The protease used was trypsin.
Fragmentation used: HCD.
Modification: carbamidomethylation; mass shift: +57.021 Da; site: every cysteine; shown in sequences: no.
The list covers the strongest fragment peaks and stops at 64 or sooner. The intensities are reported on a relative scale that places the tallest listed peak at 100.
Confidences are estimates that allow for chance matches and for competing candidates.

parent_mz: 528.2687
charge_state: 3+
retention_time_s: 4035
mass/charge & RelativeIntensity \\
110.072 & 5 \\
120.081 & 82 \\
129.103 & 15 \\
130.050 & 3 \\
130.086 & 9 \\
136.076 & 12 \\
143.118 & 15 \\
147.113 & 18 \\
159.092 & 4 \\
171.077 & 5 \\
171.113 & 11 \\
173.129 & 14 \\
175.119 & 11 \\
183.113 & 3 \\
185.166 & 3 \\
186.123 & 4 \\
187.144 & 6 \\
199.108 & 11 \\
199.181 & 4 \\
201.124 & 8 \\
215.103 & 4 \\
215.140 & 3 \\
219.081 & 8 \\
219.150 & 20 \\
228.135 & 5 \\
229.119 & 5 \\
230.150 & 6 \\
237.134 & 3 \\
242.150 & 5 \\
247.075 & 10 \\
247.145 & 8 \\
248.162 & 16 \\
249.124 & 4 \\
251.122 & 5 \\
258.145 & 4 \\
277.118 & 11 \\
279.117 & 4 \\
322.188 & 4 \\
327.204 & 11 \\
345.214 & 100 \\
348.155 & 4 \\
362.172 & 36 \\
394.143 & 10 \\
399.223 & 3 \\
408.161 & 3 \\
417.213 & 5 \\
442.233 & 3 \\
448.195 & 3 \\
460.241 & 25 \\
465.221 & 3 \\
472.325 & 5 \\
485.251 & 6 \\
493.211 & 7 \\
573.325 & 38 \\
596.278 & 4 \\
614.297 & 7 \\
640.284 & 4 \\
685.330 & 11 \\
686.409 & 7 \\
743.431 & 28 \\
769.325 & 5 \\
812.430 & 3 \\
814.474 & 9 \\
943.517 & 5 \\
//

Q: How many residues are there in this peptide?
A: Peptide length = 14 residues.

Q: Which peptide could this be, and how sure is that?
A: FVDMFEAGIIDPTK
Est. probability: 99%

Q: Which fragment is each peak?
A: F immonium = 120.081, y1-H2O = 129.103, y1-NH3 = 130.086, int GI-CO = 143.118, y1 = 147.113, int GI = 171.113, int PT = 199.108, int ID-CO = 201.124, int VD = 215.103, int DM-CO = 219.081, a2 = 219.150, int ID = 229.119, y2-H2O = 230.150, int AGI = 242.150, int DM = 247.075, b2 = 247.145, y2 = 248.162, int FE-CO = 249.124, int MF-CO = 251.122, int FE = 277.118, int MF = 279.117, y3-H2O = 327.204, y3 = 345.214, int FEA = 348.155, b3 = 362.172, int DMF = 394.143, y8-NH3 2+ = 399.223, int MFE = 408.161, y4-H2O = 442.233, y4 = 460.241, b4 = 493.211, y5 = 573.325, b5 = 640.284, y6 = 686.409, y7 = 743.431, b6 = 769.325, y8 = 814.474, y9 = 943.517

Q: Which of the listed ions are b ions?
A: b2, b3, b4, b5 and b6.

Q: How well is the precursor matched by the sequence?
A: The deviation from the calculated m/z of 528.2656 is +5.9 ppm.

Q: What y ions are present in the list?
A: y1, y2, y3, y4, y5, y6, y7, y8 and y9.

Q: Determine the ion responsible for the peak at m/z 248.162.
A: The peak at m/z 248.162 belongs to y2, i.e. the last 2 residues (TK), charge 1+.